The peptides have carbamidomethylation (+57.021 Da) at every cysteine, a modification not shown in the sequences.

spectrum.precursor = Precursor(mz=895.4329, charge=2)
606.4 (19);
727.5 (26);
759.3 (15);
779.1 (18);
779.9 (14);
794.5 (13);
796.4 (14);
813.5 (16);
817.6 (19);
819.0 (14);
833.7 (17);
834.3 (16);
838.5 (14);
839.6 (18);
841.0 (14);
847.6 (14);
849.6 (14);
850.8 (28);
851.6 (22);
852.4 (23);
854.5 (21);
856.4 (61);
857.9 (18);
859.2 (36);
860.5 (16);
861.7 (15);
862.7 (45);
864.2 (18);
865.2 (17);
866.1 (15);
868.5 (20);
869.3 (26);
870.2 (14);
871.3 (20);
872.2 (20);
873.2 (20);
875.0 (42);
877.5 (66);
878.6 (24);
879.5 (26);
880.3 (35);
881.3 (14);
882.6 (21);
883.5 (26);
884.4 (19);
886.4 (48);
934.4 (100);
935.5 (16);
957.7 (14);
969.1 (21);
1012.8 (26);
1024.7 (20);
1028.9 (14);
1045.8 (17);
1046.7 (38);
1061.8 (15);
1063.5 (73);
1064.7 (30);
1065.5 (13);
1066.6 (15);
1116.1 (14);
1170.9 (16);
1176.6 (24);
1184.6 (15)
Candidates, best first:
1. LQADWIEPACPFSQK (70%)
Precursor neutral mass: 1788.851 Da
Labelled peaks:
- y5+, 606.4
- y8+, 934.4
- y9+, 1063.5
- y10+, 1176.6
- b6+, 727.5
- b7+, 856.4
- b10+, 1184.6
- precursor-H2O++, 886.4
- y9+ isotope, 1064.7

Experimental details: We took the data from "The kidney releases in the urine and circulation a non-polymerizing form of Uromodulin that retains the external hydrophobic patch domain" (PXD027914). The sample is from Homo sapiens. Experimental condition: method: Orbitrap Fusion Lumos, trypsin digest, CID. Enzyme used for proteolysis: trypsin. Fragmented using CID. Fragment m/z values are accurate only to about 0.5.